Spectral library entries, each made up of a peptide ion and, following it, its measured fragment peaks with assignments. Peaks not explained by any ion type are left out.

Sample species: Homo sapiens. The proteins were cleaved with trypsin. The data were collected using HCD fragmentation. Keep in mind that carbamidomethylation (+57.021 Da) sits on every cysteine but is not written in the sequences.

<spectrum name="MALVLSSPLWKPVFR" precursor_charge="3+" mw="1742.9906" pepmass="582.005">
<data>
  <peak moz="104.053" int="331" ann="Imm-M"/>
  <peak moz="120.081" int="247" ann="Imm-F"/>
  <peak moz="175.090" int="468" ann="a2"/>
  <peak moz="185.165" int="714" ann="internal-LV-CO"/>
  <peak moz="203.084" int="747" ann="b2"/>
  <peak moz="213.159" int="496" ann="internal-LV"/>
  <peak moz="284.197" int="60" ann="internal-ALV"/>
  <peak moz="316.168" int="438" ann="b3"/>
  <peak moz="518.311" int="304" ann="y4"/>
  <peak moz="521.813" int="431" ann="y8++"/>
  <peak moz="565.331" int="313" ann="y9++"/>
  <peak moz="608.846" int="380" ann="y10++"/>
  <peak moz="646.404" int="153" ann="y5"/>
  <peak moz="665.389" int="1000" ann="y11++"/>
  <peak moz="714.917" int="451" ann="y12++"/>
  <peak moz="771.463" int="196" ann="y13++"/>
  <peak moz="806.981" int="88" ann="y14++"/>
  <peak moz="832.481" int="214" ann="y6"/>
  <peak moz="945.558" int="63" ann="y7"/>
  <peak moz="1042.620" int="325" ann="y8"/>
</data>
</spectrum>
Conf.: very high, 99%